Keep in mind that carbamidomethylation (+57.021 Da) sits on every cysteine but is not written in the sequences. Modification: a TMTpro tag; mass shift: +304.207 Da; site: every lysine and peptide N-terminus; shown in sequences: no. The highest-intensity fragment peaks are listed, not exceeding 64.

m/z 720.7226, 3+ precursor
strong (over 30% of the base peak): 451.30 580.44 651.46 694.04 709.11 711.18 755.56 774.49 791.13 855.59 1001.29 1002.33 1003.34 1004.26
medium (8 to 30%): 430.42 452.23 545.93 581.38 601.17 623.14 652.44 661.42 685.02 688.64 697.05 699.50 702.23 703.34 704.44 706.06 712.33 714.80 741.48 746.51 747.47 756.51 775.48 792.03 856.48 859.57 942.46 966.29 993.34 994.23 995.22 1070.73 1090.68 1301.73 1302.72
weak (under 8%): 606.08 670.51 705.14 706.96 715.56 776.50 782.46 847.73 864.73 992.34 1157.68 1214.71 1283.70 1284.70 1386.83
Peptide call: QNNLPAQSGSHAAEK (prob. 99%)
Calculated mass: 2159.1580 Da
Precursor error: -5.6 ppm
Protein: Ankyrin repeat domain-containing protein 27 (ANKRD27, Q96NW4)
Residues whose order the peaks leave open: P5-A6, H11-A12
Peaks accounted for: 451.30 is y1, 580.44 is y2, 651.46 is y3, 859.57 is y5, 430.42 is y5++, 1090.68 is y8, 545.93 is y8++, 1386.83 is y11, 694.04 is y11++, 864.73 is y14++, 661.42 is b3, 774.49 is b4, 942.46 is b6, 1070.73 is b7, 1157.68 is b8, 1214.71 is b9, 1301.73 is b10, 755.56 is b12++, 791.13 is b13++, 855.59 is b14++, 685.02 is y11-H2O++, 741.48 is y12-H2O++, 1283.70 is b10-H2O, 1284.70 is b10-NH3, 746.51 is a4 or b12-H2O++, 714.80 is prec-H2O+++, 452.23 is y1 M+1, 581.38 is y2 M+1, 652.44 is y3 M+1, 775.48 is b4 M+1, 1302.72 is b10 M+1

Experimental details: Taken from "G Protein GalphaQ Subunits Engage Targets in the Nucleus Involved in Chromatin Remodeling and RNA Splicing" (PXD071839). The material is from Homo sapiens. Sample details: strain: HEK293A; material: cells; extract: streptavidin pulldown of biotinylated proteins; multiplexed conditions: Galphaq(Q209L)-TurboID, Galphaq(wild type)-TurboID, TurboID-CaaX control. The proteins had been digested by trypsin. How were the spectra acquired? On Orbitrap Fusion, using CID. Fragment tolerance: 0.5 m/z.